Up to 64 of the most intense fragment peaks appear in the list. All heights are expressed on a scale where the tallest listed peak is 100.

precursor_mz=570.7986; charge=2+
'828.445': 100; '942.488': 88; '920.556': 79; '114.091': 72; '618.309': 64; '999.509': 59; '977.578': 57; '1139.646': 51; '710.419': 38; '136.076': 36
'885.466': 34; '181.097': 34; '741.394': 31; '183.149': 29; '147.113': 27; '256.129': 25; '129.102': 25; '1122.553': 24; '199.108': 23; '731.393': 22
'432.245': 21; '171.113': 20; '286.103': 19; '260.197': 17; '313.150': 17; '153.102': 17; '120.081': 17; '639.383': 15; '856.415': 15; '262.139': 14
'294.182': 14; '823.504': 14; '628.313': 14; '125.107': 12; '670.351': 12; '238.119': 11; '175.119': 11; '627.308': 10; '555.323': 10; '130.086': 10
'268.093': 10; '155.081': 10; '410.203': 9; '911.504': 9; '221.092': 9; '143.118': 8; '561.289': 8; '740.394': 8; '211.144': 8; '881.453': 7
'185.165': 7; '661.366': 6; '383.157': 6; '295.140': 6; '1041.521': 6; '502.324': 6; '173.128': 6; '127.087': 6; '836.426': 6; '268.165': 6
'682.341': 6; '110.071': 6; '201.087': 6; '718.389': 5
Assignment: [+42.0106]-VGGGPLGEGLDK - moderate, 80%
Interpreted peaks: y1 at 147.11; y2 at 262.14; y4 at 432.25; y5 at 561.29; y6 at 618.31; y7 at 731.39; y8 at 828.45; y9 at 885.47; y10 at 942.49; y11 at 999.51; b2 at 199.11; b3 at 256.13; b4 at 313.15; b5 at 410.20; y1-H2O at 129.10; y1-NH3 at 130.09; b2-H2O at 181.10; b3-H2O at 238.12; b4-H2O at 295.14; a1 at 114.09; a2 at 171.11; int. GP-CO at 127.09; int. GP at 155.08; int. PL-CO at 183.15; int. PL at 211.14; int. GPL at 268.17

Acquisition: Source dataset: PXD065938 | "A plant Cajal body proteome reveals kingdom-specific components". The sample analysed here came from Nicotiana benthamiana. enzyme=trypsin. The peak lists were processed by MaxQuant, which moves fragments of known charge to their 1+ m/z.